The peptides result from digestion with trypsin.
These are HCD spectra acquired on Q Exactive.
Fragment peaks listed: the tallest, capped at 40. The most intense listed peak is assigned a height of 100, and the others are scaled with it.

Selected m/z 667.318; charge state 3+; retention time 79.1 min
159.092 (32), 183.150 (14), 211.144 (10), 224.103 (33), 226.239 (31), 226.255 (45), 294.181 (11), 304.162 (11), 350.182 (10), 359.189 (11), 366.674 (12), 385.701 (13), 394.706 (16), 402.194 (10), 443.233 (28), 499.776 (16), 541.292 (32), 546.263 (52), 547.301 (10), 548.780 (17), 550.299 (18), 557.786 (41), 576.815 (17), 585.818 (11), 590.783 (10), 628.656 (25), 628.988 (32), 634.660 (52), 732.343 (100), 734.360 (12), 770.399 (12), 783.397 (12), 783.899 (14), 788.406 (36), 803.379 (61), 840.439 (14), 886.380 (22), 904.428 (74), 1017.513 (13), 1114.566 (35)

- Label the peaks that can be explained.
  imm(W) = 159.092, int. PL-CO = 183.150, int. PL = 211.144, b3-H3PO4 = 224.103, y2 = 304.162, b8-H3PO4++ = 359.189, y5++ = 366.674, b9-H3PO4++ = 394.706, y6++ = 402.194, b10-H3PO4++ = 443.233, b11-H3PO4++ = 499.776, y4 = 546.263, y9-H2O++ = 548.780, b12-H3PO4++ = 550.299, y9++ = 557.786, b13-H3PO4++ = 585.818, precursor-H3PO4+++ = 634.660, y5 = 732.343, y14++ = 783.397, y14++ isotope = 783.899, b9-H3PO4 = 788.406, y6 = 803.379, b9 = 886.380, y7 = 904.428, y8 = 1017.513, y9 = 1114.566

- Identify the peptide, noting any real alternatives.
  S[Phospho]PGLVGHSAPLTAWNQER 99%

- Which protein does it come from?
  Hydroxyproline-rich glycoprotein family protein (At3g26910, Q9LW19), residues 511 to 528; number of other genes with the same peptide: 7.

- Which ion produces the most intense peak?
  That peak, m/z 732.343, is y5: the last 5 residues (WNQER), charge 1+.

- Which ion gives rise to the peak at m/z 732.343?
  m/z 732.343, ion y5, the last 5 residues (WNQER), charge 1+.